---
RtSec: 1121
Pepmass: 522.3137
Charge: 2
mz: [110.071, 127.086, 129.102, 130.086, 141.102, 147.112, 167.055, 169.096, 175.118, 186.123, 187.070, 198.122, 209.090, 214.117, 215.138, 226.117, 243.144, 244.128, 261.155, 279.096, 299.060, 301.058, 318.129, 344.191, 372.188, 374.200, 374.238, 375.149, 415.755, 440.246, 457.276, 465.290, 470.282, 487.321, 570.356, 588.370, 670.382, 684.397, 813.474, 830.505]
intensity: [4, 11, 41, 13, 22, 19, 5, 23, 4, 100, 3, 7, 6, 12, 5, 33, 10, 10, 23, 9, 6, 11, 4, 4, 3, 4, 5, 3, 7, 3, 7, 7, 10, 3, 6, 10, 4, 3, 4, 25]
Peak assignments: y1+ +K at 147.112; y2+ +N at 261.155; y3+ +I at 374.238; y4+ +L at 487.321; y5+ +T at 588.370; y7+ +GK[+57.0215] at 830.505; y7++ at 415.755; y8++ +V at 465.290; b2+ +NV at 214.117; b6+ at 670.382; y1-H2O+ at 129.102; y1-NH3+ at 130.086; y2-NH3+ at 244.128; y5-H2O+ at 570.356; y7-NH3+ at 813.474; a2+ at 186.123; a3+ at 243.144; int. TL at 215.138; int. GK[+57.0215]T at 344.191; int. GK[+57.0215]TL at 457.276
Peptide candidates:
* NVGK[+57.0215]TLINK (prob. 75%)
Observed mass: 1042.613 Da

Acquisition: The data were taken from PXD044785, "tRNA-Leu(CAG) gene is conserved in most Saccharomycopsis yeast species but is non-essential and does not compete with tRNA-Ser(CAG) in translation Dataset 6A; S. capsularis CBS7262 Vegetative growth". Species sampled: Saccharomycopsis capsularis. Experimental condition: strain: CBS7262; material: cells; time: vegetative growth, 3 days; medium: YPD agar. The proteins had been digested by trypsin. Tandem mass spectra were obtained on Q Exactive by means of HCD fragmentation.